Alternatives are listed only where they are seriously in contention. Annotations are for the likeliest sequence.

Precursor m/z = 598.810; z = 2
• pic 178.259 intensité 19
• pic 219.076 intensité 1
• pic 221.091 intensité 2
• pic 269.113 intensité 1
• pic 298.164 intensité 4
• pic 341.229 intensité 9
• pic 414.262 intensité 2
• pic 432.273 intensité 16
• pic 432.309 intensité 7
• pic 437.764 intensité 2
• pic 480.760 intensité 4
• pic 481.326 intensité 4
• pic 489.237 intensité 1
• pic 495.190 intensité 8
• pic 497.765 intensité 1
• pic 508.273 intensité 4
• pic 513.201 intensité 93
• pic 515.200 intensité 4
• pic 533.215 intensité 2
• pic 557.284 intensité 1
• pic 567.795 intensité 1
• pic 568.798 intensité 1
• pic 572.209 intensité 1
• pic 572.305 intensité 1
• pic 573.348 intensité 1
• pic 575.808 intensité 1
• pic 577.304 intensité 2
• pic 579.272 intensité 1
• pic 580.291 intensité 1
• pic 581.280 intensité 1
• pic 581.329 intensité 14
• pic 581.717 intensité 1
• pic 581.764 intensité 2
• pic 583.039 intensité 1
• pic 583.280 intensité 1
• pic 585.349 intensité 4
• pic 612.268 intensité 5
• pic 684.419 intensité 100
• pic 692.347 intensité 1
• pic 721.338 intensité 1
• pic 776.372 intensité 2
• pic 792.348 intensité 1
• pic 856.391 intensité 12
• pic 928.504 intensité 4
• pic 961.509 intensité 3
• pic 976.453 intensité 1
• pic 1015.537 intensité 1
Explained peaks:
| m/z | ion |
|---|---|
| 269.113 | y2 |
| 341.229 | b3 |
| 495.190 | y4-H2O |
| 508.273 | b9++ |
| 513.201 | y4 |
| 585.349 | b5 |
| 612.268 | y5 |
| 684.419 | b6 |
| 856.391 | y7 |
| 928.504 | b8 |
| 1015.537 | b9 |
Interpretation: RALPFVPM[+15.9949]SY, 99%
PTMs: oxidation on M8; Elemental formula: C56H85N13O14S; Calculated mass: 1195.6060 Da; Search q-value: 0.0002; Protein's organism: Homo sapiens; Order not fixed by the main ion series: R1-L3, P4-F5, P7-M8

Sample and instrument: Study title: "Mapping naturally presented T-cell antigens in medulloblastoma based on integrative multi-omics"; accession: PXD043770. The material is from Homo sapiens. The peptides were analyzed without enzymatic digestion. The instrument was Orbitrap Fusion Lumos, and the fragmentation method was CID.